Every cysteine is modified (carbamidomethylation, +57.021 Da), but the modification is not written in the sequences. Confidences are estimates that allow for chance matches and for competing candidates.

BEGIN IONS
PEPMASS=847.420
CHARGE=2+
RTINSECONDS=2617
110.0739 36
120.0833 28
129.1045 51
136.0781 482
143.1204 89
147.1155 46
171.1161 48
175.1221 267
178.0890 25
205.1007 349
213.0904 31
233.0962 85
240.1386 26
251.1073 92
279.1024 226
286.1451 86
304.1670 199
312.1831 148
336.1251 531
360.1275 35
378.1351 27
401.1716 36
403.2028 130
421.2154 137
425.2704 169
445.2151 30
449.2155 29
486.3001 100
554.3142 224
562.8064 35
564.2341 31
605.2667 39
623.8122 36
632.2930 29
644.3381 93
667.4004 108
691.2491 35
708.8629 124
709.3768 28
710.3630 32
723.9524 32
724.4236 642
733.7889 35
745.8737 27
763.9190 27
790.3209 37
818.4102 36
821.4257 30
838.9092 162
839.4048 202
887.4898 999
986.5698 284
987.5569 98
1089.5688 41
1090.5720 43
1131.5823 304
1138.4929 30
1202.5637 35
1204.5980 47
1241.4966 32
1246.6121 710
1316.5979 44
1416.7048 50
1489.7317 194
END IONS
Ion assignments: y1+ +R at 175.1221 | y2+ +H at 312.1831 | y3+ +L at 425.2704 | y4+ +E at 554.3142 | y5+ +L at 667.4004 | y6+ +G at 724.4236 | y7+ +Y at 887.4898 | b3+ +[+42.0106]-YDG at 378.1351 | b3-H2O+ at 360.1275 | a1+ at 178.0890 | precursor-NH3++ at 838.9092 | immonium H at 110.0739 | immonium Y at 136.0781 | precursor-NH3++ isotope at 839.4048
Likeliest peptide: [+42.0106]-YDGKDSVYGLELHR (prob. 0.98)
Modified residues: acetylation on the N-terminus | Formula: C75H112N20O25 | Calculated mass: 1692.8107 Da | Protein: Spindlin-4 (SPIN4, Q56A73) | Position in protein: 78-91 | Species: Homo sapiens | Neutral mass: 1692.825 Da | Residues the ladder does not order: Y1-G3, K4-V7

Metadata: The sample was sourced from Homo sapiens. Digestion: trypsin. The method of fragmentation was HCD.